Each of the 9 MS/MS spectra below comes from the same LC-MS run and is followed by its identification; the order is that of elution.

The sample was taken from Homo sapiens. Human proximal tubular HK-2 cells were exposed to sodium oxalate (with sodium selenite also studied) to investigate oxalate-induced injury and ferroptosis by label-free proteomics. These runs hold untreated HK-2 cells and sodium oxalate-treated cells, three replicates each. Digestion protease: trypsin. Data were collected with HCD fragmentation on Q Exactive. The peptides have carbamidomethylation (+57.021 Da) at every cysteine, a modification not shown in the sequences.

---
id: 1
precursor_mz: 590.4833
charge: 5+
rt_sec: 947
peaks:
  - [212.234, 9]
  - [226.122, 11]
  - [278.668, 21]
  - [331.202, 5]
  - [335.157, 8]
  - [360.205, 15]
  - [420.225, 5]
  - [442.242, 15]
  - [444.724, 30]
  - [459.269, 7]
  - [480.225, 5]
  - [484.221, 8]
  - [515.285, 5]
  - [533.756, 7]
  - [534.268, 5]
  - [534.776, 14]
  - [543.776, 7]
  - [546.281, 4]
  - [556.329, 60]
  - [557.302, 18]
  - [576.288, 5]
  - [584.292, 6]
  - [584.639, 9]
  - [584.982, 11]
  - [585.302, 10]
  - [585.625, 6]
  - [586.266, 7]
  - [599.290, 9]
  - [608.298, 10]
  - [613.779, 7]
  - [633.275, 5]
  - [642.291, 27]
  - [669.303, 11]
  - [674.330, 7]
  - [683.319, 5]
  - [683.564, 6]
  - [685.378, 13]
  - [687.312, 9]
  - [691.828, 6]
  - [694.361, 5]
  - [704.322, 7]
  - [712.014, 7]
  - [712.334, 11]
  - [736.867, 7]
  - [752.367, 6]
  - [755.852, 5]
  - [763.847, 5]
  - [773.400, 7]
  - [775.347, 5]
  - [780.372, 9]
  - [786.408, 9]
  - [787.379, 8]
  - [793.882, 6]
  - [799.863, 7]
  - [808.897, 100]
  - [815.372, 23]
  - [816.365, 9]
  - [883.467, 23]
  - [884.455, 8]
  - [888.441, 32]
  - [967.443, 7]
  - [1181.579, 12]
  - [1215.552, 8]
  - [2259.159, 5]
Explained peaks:
mz,ion
420.225,y4
967.443,y9
484.221,y9^2+
533.756,y10^2+
613.779,y11^2+
642.291,y12^2+
691.828,y13^2+
755.852,y14^2+
712.014,y20^3+
586.266,b5
687.312,b6
815.372,b7
633.275,y12-H2O^2+
683.319,y13-NH3^2+
669.303,b6-H2O
335.157,b6-H2O^2+
775.347,b14-NH3^2+
787.379,a7
Ranking:
1. RQEDGTQPQVNGQQVGCVTDGHHASSR, 0.90
Backbone bonds with an ion: 10 of 26 | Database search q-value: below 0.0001 | From protein: Ubiquitin carboxyl-terminal hydrolase 36 (USP36, Q9P275) | Position in protein: 887-913 | Organism: Homo sapiens | Order not fixed by the main ion series: R1-G5, P8-Q13, T19-H23, A24-R27

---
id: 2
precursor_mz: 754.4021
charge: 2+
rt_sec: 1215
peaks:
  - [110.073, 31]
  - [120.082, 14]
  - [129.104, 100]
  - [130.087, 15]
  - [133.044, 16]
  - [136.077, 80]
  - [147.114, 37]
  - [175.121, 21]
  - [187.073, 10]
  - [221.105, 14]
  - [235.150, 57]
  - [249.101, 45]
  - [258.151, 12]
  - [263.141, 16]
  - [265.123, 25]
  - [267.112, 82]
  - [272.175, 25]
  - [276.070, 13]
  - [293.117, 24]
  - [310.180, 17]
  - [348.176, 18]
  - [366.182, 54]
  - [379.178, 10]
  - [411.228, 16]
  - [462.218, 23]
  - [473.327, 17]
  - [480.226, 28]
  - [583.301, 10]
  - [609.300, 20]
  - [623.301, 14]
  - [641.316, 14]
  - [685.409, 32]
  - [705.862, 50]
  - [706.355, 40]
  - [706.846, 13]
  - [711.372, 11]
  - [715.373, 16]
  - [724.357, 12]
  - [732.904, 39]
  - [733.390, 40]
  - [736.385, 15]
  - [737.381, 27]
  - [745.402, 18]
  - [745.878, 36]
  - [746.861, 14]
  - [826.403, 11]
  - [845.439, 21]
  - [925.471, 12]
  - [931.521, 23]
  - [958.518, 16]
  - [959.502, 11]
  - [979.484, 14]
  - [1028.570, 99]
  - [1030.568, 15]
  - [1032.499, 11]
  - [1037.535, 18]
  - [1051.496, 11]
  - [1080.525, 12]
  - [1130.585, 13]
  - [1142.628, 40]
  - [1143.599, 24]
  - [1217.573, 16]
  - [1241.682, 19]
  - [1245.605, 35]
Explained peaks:
mz,ion
147.114,y1
931.521,y9
1028.570,y10
1142.628,y11
1241.682,y12
267.112,b2
366.182,b3
480.226,b4
129.104,y1-H2O
130.087,y1-NH3
249.101,b2-H2O
462.218,b4-H2O
110.073,imm H
Ranking:
1. EHVNPPAEVSTSLK, 0.90
Backbone bonds with an ion: 5 of 13 | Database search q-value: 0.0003 | From protein: Alpha-1,3-mannosyl-glycoprotein 4-beta-N-acetylglucosaminyltransferase B (MGAT4B, Q9UQ53) | Position in protein: 395-408 | Organism: Homo sapiens | Order not fixed by the main ion series: E1-H2, P6-L13

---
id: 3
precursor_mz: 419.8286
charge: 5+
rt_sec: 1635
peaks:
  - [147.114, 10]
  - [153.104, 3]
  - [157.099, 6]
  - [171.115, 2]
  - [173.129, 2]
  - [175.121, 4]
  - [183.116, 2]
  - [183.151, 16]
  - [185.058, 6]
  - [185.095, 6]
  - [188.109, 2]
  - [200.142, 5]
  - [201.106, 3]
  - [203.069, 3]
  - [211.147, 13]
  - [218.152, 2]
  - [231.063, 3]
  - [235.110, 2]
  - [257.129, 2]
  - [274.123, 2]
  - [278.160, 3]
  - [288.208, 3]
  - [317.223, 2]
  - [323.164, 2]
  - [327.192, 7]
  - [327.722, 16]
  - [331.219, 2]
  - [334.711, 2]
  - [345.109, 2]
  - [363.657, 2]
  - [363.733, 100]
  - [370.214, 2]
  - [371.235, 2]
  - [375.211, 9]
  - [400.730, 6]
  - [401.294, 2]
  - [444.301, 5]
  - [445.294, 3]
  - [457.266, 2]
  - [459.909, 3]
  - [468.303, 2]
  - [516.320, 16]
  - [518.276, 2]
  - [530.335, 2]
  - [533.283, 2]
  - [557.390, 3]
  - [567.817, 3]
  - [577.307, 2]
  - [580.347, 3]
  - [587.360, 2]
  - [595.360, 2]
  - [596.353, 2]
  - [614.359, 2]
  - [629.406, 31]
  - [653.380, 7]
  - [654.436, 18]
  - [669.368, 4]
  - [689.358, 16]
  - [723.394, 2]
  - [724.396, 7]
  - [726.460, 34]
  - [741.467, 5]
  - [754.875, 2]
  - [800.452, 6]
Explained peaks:
mz,ion
147.114,y1
278.160,y2
375.211,y3
188.109,y3^2+
587.360,y5
518.276,b8^2+
567.817,b9^2+
689.358,b11^2+
459.909,b11^3+
754.875,b12^2+
323.164,b5-NH3^2+
Ranking:
1. KLYEQHHVVQDMLVPMK, 0.90
Backbone bonds with an ion: 7 of 16 | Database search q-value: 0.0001 | From protein: Delta(24)-sterol reductase (DHCR24, Q15392) | Position in protein: 376-392 | Organism: Homo sapiens | Order not fixed by the main ion series: K1-V8, Q10-D11, L13-V14

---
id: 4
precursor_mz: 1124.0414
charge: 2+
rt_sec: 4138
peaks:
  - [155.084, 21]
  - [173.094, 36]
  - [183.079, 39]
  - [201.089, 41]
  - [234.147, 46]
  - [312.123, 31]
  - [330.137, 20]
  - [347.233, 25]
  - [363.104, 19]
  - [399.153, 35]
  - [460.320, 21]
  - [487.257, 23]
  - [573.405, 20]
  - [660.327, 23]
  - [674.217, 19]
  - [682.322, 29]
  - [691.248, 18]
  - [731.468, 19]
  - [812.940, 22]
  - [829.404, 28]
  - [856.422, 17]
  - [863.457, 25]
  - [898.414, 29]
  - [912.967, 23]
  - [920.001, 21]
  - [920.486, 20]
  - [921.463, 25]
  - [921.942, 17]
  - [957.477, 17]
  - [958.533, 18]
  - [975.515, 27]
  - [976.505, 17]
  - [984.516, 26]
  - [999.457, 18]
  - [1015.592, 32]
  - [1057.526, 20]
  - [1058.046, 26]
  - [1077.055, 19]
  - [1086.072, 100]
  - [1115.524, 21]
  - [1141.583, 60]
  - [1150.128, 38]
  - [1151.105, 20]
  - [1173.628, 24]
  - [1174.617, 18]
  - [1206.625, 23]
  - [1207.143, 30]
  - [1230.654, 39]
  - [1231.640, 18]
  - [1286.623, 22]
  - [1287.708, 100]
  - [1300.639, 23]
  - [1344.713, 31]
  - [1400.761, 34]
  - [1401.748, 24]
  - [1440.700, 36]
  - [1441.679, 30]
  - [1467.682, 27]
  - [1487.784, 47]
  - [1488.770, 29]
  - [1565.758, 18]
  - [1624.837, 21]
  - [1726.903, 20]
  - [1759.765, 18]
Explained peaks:
mz,ion
682.322,y6
829.404,y7
957.477,y8
1300.639,y11
921.463,y16^2+
1565.758,b15
1057.526,b20^2+
999.457,y18-H2O^2+
1115.524,prec-NH3^2+
Ranking:
1. SGSSSPDSEITELKFPSINHD, 0.90
Backbone bonds with an ion: 6 of 20 | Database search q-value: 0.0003 | From protein: CTP synthase 1 (CTPS1, P17812) | Position in protein: 571-591 | Organism: Homo sapiens | Order not fixed by the main ion series: S1-S5, P6-I10, T11-L13, P16-H20

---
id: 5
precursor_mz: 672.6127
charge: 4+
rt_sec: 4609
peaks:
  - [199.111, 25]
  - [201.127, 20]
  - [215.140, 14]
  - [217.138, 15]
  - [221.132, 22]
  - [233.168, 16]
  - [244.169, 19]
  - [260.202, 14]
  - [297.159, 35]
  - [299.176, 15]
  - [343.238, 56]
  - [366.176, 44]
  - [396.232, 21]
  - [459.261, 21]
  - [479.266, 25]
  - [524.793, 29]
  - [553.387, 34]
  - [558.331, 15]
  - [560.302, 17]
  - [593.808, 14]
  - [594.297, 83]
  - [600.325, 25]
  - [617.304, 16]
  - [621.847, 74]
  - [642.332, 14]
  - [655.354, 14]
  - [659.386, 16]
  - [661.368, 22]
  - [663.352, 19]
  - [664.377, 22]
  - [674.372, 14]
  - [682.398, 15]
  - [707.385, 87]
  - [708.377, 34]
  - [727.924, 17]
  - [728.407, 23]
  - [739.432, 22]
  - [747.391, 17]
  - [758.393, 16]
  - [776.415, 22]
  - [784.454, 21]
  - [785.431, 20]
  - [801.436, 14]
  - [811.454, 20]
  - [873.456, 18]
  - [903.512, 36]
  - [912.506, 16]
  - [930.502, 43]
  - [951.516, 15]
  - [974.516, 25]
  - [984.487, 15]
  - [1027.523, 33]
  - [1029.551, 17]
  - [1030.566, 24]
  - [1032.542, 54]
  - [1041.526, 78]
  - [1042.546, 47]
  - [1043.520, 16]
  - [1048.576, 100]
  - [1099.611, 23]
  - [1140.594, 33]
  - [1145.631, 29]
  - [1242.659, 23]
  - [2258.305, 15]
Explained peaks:
mz,ion
343.238,y3
811.454,y7
912.506,y8
1027.523,y9
1242.659,y11
621.847,y11^2+
727.924,y13^2+
366.176,b3
479.266,b4
594.297,b5
707.385,b6
617.304,b11^2+
776.415,y14-NH3^2+
873.456,b8-H2O
758.393,b14-NH3^2+
201.127,a2
Ranking:
1. DIHLDLPSNNNLVSKDTEEPLPVK, 0.90
Backbone bonds with an ion: 10 of 23 | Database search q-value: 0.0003 | From protein: Protein SON (SON, P18583) | Position in protein: 1663-1686 | Organism: Homo sapiens | Order not fixed by the main ion series: D1-H3, P7-N11, L12-V13, S14-K15, E18-L21, P22-K24

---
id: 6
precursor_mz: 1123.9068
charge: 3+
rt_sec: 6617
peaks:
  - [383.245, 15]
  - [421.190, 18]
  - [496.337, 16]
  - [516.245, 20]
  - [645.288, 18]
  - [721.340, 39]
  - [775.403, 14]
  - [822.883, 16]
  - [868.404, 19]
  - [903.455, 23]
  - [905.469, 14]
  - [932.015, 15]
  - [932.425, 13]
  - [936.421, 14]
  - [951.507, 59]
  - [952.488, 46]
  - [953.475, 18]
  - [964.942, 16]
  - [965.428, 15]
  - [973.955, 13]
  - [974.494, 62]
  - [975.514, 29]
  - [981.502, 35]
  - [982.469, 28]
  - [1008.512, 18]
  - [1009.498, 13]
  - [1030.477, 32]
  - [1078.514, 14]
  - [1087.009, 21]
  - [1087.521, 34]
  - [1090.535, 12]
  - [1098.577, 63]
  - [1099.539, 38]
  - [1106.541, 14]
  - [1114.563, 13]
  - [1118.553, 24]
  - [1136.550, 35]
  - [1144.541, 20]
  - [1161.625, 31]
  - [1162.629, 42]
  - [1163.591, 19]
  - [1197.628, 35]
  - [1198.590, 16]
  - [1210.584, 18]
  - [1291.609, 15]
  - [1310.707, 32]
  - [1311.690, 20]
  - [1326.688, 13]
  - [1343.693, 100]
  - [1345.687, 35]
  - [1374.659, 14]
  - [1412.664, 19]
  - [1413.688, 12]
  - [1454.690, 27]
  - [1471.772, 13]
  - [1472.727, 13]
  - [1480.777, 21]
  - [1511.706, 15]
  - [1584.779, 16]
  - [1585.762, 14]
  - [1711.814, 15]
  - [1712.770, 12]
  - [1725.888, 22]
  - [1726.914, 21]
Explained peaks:
mz,ion
383.245,y3
951.507,y8
1098.577,y9
1197.628,y10
1310.707,y11
1725.888,y16
721.340,b7
868.404,b8
1144.541,b10
1291.609,b11
822.883,b14^2+
973.955,b18^2+
1030.477,b19^2+
1087.009,b20^2+
1136.550,b21^2+
1374.659,b12-H2O
936.421,b17-H2O^2+
964.942,b18-H2O^2+
965.428,b18-NH3^2+
1078.514,b20-NH3^2+
Ranking:
1. SGPQDHVFIYFTDHGSTGILVFPNEDLHVK, 0.90
Backbone bonds with an ion: 11 of 29 | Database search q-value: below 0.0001 | From protein: Legumain (LGMN, Q99538) | Position in protein: 135-164 | Organism: Homo sapiens | Order not fixed by the main ion series: S1-V7, I9-Y10, T12-H14, G15-G18, P23-L27, H28-K30

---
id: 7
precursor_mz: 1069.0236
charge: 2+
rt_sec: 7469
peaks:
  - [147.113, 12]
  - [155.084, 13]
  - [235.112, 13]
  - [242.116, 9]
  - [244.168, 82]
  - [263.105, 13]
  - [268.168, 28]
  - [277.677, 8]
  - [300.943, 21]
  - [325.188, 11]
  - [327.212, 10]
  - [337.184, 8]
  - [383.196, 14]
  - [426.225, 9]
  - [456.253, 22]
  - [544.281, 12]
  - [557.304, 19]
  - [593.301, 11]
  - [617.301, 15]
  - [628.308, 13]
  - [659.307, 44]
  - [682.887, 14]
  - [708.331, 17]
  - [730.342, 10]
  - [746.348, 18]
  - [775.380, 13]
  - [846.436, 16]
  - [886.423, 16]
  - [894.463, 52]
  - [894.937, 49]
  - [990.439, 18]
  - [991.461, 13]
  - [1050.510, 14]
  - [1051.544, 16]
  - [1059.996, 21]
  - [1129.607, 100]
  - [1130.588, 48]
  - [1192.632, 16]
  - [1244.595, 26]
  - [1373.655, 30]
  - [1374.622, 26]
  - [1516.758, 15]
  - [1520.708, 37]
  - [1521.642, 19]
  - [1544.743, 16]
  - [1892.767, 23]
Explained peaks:
mz,ion
147.113,y1
244.168,y2
456.253,y4
557.304,y5
846.436,y8
1129.607,y11
1244.595,y12
1373.655,y13
1520.708,y14
894.463,y17^2+
263.105,b2
617.301,b6
746.348,b7-H2O
990.439,b9-H2O
235.112,a2
1059.996,prec-H2O^2+
155.084,int PG
242.116,int SPG
268.168,int PGL
544.281,int PGLFE
659.307,int PGLFED
Ranking:
1. DFSPGLFEDPSVAFATPDPK, 0.99
Backbone bonds with an ion: 11 of 19 | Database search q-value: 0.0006 | From protein: Retinoic acid-induced protein 1 (RAI1, Q7Z5J4) | Position in protein: 681-700 | Organism: Homo sapiens | Order not fixed by the main ion series: D1-F2, P4-L6, P10-V12, A13-A15, P17-D18

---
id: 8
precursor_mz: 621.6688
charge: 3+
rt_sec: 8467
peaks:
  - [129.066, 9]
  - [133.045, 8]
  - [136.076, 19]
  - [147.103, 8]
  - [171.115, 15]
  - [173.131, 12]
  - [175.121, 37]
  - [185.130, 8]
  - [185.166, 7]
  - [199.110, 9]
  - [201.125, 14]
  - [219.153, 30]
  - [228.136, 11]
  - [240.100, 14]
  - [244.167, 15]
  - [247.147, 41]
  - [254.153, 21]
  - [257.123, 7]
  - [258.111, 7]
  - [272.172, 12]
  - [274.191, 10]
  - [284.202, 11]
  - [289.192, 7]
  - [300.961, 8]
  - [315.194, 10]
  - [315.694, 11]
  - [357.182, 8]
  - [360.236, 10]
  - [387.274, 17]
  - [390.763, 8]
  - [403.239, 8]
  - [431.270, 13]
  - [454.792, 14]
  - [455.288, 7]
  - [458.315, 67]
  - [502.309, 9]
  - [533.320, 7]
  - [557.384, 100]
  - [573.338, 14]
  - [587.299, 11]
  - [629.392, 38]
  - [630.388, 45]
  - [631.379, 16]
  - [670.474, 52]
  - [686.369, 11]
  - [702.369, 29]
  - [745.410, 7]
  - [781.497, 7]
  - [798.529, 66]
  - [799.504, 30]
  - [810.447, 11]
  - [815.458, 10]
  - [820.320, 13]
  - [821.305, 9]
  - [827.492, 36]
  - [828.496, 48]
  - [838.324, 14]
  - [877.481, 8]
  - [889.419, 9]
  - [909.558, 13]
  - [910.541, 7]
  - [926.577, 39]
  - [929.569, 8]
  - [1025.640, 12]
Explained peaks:
mz,ion
175.121,y1
274.191,y2
387.274,y3
458.315,y4
557.384,y5
670.474,y6
798.529,y7
926.577,y8
1025.640,y9
838.324,b8
781.497,y7-NH3
909.558,y8-NH3
455.288,y8-NH3^2+
254.153,b3-H2O
820.320,b8-H2O
244.167,a3
171.115,int VA
185.130,int AL
228.136,int VQ
284.202,int LVA
133.045,imm C(cam)
Ranking:
1. GTLCSMGMVQQLVALVR, 0.99
Backbone bonds with an ion: 9 of 16 | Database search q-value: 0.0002 | From protein: Hsp70-binding protein 1 (HSPBP1, Q9NZL4) | Position in protein: 266-282 | Organism: Homo sapiens | Order not fixed by the main ion series: G1-M8

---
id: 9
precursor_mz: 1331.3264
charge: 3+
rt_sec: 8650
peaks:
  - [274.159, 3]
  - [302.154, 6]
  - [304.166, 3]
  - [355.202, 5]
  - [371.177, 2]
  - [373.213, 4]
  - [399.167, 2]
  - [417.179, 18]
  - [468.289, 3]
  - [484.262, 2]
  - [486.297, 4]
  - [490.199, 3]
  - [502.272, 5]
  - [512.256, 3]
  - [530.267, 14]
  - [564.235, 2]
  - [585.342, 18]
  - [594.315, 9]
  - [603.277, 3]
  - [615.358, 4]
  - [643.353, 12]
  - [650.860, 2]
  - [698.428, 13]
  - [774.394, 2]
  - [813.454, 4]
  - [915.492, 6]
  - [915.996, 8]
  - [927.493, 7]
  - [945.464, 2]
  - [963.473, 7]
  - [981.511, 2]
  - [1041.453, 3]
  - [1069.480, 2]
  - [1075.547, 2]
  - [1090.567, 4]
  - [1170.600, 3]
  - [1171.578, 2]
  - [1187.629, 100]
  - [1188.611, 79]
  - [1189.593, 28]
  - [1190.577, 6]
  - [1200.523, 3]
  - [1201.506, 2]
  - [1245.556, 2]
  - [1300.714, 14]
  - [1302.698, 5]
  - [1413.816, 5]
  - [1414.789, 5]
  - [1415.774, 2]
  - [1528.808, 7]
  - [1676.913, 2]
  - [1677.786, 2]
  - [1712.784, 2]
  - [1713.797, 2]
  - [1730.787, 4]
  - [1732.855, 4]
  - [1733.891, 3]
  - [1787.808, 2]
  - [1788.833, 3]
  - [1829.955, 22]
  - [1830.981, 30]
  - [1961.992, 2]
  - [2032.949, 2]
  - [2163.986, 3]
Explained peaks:
mz,ion
304.166,y2
585.342,y5
698.428,y6
813.454,y7
927.493,y8
1090.567,y9
1187.629,y10
594.315,y10^2+
1300.714,y11
650.860,y11^2+
1413.816,y12
1528.808,y13
1829.955,y16
915.492,y16^2+
373.213,b4
486.297,b5
963.473,b10
1730.787,b17
1787.808,b18
1170.600,y10-NH3
355.202,b4-H2O
468.289,b5-H2O
945.464,b10-H2O
1712.784,b17-H2O
302.154,int FGP
417.179,int PGFD
490.199,int PYND
530.267,int PGFDI
564.235,int PTSYD
643.353,int PGFDII
915.996,y16^2+ 13C
1713.797,b17-H2O 13C
Ranking:
1. TLSAISSSTDPTSYDGFGPFMPGFDIIPYNDLPALER, 0.90
Backbone bonds with an ion: 16 of 36 | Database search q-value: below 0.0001 | From protein: Ornithine aminotransferase, mitochondrial (OAT, P04181) | Position in protein: 181-217 | Organism: Homo sapiens | Order not fixed by the main ion series: T1-A4, S6-D10, P11-F17, P19-M21, P22-F24, P33-L35, E36-R37